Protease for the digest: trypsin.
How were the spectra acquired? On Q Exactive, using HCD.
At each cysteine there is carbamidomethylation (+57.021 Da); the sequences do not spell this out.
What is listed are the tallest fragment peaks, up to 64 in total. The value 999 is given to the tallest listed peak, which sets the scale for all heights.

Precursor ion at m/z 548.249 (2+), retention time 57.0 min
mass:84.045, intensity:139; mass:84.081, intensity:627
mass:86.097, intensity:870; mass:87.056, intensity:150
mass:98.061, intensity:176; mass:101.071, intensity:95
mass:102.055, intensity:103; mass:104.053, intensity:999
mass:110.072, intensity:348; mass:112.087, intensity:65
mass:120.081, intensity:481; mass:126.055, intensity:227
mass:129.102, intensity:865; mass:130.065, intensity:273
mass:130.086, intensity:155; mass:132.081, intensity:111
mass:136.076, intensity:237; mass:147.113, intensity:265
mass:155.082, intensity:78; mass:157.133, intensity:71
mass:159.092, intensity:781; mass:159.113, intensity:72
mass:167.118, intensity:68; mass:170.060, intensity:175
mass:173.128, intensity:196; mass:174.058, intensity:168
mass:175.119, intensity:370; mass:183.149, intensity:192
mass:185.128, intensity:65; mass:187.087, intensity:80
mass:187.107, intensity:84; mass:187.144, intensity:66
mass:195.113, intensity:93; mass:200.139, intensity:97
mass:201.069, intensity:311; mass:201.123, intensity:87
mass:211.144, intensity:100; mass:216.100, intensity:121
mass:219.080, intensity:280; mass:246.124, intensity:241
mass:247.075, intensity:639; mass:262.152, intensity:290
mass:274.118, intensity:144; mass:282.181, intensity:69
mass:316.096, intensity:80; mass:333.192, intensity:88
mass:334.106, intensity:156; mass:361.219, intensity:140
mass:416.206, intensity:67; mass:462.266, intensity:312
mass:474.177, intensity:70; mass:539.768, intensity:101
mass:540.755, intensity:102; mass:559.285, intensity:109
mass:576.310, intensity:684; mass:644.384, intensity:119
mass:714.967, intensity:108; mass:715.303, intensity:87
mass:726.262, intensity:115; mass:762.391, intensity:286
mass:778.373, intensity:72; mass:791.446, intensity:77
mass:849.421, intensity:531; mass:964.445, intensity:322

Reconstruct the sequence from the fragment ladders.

Charge 2+ and m/z 548.249 put the neutral mass of the precursor at 1094.483 Da.

y series, read from the C-terminus, starting from water plus a proton (19.018):
y1 175.119: +156.101 = R
y2 262.152: +87.033 = S
y3 361.219: +99.067 = V
y4 462.266: +101.047 = T
y5 576.310: +114.044 = N
y6 762.391: +186.081 = W
y7 849.421: +87.030 = S
y8 964.445: +115.024 = D
Remainder from the last y ion to MH+: 131.05 = M

b ions: N-terminus first, starting mass one proton (1.007):
b2 247.075: +246.068 = perhaps D + M (order unknown)
b3 334.106: +87.031 = S

Record: peptide MDSWNTVSR, matched; mass 1094.481 Da, calculated.

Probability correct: 0.99
Peak annotations: 87.056 is imm N; 104.053 is imm M; 112.087 is imm R-NH3; 159.092 is imm W; 159.113 is internal VS-CO; 173.128 is internal TV-CO; 175.119 is y1; 187.107 is internal VS; 201.123 is internal TV; 216.100 is internal NT; 219.080 is a2; 246.124 is internal SW-CO; 247.075 is b2; 262.152 is y2; 274.118 is internal SW; 316.096 is b3-H2O; 334.106 is b3; 361.219 is y3; 416.206 is y7-H2O²⁺; 462.266 is y4; 559.285 is y5-NH3; 576.310 is y5; 762.391 is y6; 849.421 is y7; 964.445 is y8